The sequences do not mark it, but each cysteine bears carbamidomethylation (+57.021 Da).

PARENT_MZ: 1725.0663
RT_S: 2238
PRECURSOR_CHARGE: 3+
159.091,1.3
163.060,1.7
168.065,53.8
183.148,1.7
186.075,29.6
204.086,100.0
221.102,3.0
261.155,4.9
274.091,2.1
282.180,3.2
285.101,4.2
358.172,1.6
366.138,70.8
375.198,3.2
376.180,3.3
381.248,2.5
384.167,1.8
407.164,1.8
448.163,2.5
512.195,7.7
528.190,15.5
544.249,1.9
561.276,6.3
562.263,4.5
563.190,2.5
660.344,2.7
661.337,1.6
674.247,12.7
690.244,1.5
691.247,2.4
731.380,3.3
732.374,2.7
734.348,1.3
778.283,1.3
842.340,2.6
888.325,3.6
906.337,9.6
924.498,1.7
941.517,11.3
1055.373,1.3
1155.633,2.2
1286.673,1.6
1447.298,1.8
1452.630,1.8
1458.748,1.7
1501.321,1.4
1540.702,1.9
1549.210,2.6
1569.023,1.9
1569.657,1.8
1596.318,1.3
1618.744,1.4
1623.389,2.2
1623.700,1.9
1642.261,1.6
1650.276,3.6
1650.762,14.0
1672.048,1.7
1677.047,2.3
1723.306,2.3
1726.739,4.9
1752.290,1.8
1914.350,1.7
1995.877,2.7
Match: unassigned
Precursor neutral mass: 5172.177 Da

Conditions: Digestion protease: trypsin. The data were collected using HCD fragmentation.